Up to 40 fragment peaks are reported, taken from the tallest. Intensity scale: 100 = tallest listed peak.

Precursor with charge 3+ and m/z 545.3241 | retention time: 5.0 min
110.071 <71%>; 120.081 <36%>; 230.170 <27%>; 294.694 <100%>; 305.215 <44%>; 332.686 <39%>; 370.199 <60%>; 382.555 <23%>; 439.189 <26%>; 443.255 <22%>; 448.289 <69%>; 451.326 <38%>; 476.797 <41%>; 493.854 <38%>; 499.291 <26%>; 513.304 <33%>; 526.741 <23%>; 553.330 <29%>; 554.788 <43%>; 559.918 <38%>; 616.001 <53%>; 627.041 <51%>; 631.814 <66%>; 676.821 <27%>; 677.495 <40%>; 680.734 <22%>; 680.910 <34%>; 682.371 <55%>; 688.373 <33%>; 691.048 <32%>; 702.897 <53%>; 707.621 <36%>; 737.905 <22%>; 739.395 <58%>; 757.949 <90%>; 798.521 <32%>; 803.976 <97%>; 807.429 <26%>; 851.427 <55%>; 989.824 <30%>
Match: (tmtpro)-FTEGPPLHK(tmtpro), probability 99%
Molecular formula: C64[13C]14H122N14[15N]4O19; Explained intensity: 33%; Cleavages seen: 6 of 8; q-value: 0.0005; Residues whose order the peaks leave open: F1-T2, P6-L7
Peaks accounted for: 294.694 y2++; 110.071 imm H; 448.289 y5++; 739.395 b4+; 682.371 b3+; 305.215 intact tag; 476.797 y6++; 451.326 y1+; 120.081 imm F; 798.521 y4+; 553.330 b2+

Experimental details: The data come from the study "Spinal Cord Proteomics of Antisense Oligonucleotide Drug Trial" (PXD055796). Taxon: Homo sapiens. Sample conditions: run type: fraction series; material: spinal cord tissue; extract: high-pH reversed-phase peptide fraction; fraction: 06. Proteins were cut into peptides with trypsin. Run on Orbitrap Astral, fragmented with HCD.